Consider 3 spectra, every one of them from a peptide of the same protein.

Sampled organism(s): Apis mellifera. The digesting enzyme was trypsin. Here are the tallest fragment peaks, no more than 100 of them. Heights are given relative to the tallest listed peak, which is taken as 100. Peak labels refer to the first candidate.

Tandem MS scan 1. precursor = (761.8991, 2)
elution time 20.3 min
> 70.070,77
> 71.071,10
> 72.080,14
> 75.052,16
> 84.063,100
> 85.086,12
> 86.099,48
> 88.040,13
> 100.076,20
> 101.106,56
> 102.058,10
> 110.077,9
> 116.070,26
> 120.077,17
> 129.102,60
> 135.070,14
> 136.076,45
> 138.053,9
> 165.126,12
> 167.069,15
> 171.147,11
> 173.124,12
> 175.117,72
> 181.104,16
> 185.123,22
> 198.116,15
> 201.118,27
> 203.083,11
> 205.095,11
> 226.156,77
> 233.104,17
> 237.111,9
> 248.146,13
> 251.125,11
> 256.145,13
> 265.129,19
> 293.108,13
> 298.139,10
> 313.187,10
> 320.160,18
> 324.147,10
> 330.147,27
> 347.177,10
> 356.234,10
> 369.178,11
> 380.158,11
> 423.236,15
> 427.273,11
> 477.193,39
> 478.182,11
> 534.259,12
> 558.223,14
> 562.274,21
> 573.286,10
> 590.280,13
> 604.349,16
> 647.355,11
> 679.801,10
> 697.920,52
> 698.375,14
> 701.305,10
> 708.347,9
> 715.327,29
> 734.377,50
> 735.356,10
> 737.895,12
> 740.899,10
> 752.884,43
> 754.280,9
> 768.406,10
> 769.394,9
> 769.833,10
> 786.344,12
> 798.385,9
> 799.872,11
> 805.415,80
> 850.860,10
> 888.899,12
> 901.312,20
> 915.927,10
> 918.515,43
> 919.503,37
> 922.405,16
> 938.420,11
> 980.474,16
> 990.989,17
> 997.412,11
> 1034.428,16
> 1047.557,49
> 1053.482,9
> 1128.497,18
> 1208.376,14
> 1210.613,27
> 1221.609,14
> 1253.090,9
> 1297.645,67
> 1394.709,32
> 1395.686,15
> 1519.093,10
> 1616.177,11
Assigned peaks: imm(L/I) 86.10 | imm(D) 88.04 | a1 101.11 | imm(Y) 136.08 | y1 175.12 | b2 226.16 | b3 313.19 | internal PSYE 477.19 | y4 534.26 | internal PSYEI 590.28 | y5 647.36 | y6 734.38 | precursor-H2O(2+) 752.88 | y7 805.42 | y8 918.52 | y8+i 919.50 | y9 1047.56 | y10 1210.61 | y11 1297.65 | y12 1394.71
Peptide matches: {"KPSYEIASLMLDR": "99%"}

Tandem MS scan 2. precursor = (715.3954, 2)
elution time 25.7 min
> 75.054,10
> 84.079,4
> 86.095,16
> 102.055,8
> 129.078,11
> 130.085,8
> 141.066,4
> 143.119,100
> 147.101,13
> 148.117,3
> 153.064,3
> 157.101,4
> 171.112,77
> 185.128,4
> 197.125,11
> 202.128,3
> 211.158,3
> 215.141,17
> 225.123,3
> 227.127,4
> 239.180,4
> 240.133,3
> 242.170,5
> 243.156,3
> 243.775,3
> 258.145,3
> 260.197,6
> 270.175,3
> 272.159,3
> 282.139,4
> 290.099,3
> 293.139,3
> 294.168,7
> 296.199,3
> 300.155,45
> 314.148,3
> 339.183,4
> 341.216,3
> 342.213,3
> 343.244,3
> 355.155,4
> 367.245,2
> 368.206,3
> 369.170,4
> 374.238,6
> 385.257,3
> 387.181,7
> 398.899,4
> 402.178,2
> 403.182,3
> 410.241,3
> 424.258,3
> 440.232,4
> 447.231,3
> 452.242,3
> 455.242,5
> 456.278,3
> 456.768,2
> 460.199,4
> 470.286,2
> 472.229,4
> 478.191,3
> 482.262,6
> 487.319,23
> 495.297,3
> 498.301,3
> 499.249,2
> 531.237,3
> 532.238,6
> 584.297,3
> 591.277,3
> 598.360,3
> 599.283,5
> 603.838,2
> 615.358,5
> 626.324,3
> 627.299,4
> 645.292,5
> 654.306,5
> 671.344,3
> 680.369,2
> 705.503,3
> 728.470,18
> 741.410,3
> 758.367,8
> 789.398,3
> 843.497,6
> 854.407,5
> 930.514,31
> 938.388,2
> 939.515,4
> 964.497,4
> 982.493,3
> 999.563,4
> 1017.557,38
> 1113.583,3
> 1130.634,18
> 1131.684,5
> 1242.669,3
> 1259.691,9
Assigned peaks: imm(K-NH3) 84.08 | imm(L/I) 86.10 | imm(E) 102.06 | y1-NH3 130.09 | a2 143.12 | b2 171.11 | y2 260.20 | a3 272.16 | b3-H2O 282.14 | internal SSD 290.10 | b3 300.16 | internal NLL 341.22 | internal LSSD 403.18 | y8-H2O(2+) 456.77 | y4-NH3 470.29 | b5-H2O 482.26 | y4 487.32 | y5-NH3 598.36 | y6 728.47 | y7 843.50 | y8 930.51 | y9-H2O 999.56 | y9 1017.56 | y10-NH3 1113.58 | y10 1130.63 | y11-NH3 1242.67 | y11 1259.69
Peptide matches: {"GIELSSDLQNLLK": "99%"}

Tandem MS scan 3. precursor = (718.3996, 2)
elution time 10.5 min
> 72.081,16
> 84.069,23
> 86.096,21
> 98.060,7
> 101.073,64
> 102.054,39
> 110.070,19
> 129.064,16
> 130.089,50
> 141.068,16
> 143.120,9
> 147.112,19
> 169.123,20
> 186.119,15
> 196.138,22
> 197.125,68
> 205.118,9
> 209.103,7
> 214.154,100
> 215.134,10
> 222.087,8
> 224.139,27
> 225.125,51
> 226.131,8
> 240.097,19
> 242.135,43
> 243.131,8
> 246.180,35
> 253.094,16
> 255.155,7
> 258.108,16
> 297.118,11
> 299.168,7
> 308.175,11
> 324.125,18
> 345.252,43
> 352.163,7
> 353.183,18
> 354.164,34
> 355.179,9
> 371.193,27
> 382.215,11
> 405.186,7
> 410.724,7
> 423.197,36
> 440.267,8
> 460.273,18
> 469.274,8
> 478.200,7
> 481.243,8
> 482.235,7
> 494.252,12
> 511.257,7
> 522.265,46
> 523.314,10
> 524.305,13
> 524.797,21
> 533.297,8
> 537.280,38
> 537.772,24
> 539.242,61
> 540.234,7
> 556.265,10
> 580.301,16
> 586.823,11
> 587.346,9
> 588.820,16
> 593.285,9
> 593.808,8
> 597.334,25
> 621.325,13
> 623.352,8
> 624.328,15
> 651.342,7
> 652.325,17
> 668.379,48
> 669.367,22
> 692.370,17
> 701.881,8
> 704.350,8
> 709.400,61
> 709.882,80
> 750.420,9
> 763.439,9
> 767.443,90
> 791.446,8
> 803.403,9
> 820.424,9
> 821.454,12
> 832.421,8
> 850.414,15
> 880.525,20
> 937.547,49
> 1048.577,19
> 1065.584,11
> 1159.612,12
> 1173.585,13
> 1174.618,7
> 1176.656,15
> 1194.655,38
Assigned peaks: imm(V) 72.08 | imm(L/I) 86.10 | a1 101.07 | imm(E) 102.05 | imm(H) 110.07 | y1-NH3 130.09 | y1 147.11 | internal AH 209.10 | a2 214.15 | b2-H2O 224.14 | b2-NH3 225.13 | b2-NH3+i 226.13 | internal EQ-H2O 240.10 | internal LE 243.13 | y2 246.18 | internal HD 253.09 | internal EQ 258.11 | internal QGI 299.17 | internal VAH 308.18 | internal AHD 324.13 | y3 345.25 | internal HDV 352.16 | b3-H2O 353.18 | b3-NH3 354.16 | b3 371.19 | internal VAHD 423.20 | y4 460.27 | y9(2+) 469.27 | b4-H2O 481.24 | b4-NH3 482.24 | y10-H2O(2+) 524.31 | y10-NH3(2+) 524.80 | y10(2+) 533.30 | b10-H2O(2+) 537.28 | b10-NH3(2+) 537.77 | b5-NH3 539.24 | b5 556.27 | y5-NH3 580.30 | b11-H2O(2+) 586.82 | y11-H2O(2+) 588.82 | y5 597.33 | b6-H2O 651.34 | b6-NH3 652.33 | y6 668.38 | b6 669.37 | precursor-H2O(2+) 709.40 | precursor-NH3(2+) 709.88 | b7-H2O 750.42 | y7 767.44 | b8-H2O 821.45 | y8 880.53 | y9 937.55 | y10-NH3 1048.58 | y10 1065.58 | b11-NH3 1173.59 | y11-H2O 1176.66 | y11 1194.66
Peptide matches: {"QLEQGIVAHDVVK": "99%"}

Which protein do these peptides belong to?
Triokinase/FMN cyclase (413697, A0A7M7R9E1).

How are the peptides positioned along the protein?
KPSYEIASLMLDR (279-291), QLEQGIVAHDVVK (316-328), GIELSSDLQNLLK (410-422).

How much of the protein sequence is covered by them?
Residues covered: 39; residues in the protein: 627; coverage: 6%.